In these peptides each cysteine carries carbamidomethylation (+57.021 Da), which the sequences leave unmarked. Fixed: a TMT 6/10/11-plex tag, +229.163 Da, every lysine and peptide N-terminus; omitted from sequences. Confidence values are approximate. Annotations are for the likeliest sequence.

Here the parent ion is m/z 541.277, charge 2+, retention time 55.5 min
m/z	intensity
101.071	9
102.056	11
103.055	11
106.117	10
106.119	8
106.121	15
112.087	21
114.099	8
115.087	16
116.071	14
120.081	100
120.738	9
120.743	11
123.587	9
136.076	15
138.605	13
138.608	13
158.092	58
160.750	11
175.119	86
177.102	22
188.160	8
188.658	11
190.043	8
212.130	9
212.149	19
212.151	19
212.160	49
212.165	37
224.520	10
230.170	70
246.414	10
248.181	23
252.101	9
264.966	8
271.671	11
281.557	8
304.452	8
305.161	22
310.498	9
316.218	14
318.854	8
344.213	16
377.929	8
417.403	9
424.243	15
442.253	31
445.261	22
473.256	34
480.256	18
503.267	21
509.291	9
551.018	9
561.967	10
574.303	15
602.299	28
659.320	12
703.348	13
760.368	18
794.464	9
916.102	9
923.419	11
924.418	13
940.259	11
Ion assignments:
175.119  y(1) +R
480.256  y(4) +TGF
344.213  b(1) +N
473.256  b(2) +E
602.299  b(3) +E
703.348  b(4) +T
760.368  b(5) +G
158.092  y(1)-NH3
305.161  y(2)-NH3
316.218  a(1)
445.261  a(2)
574.303  a(3)
102.056  Imm-E
112.087  Imm-R-NH3
120.081  Imm-F
230.170  whole tag
Best match: NEETGFR
Chance of being right: 98%
PTMs: only the fixed ones; Molecular formula: C43[13C]4H73N12[15N]O16; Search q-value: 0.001

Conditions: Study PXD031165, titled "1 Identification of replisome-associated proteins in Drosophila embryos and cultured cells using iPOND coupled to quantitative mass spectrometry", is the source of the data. Species: Drosophila melanogaster. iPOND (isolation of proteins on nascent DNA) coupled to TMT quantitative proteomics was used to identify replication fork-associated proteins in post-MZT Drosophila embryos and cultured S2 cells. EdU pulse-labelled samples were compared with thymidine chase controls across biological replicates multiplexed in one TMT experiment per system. The protein sample was treated with trypsin for digestion. The peptide ions were fragmented by HCD.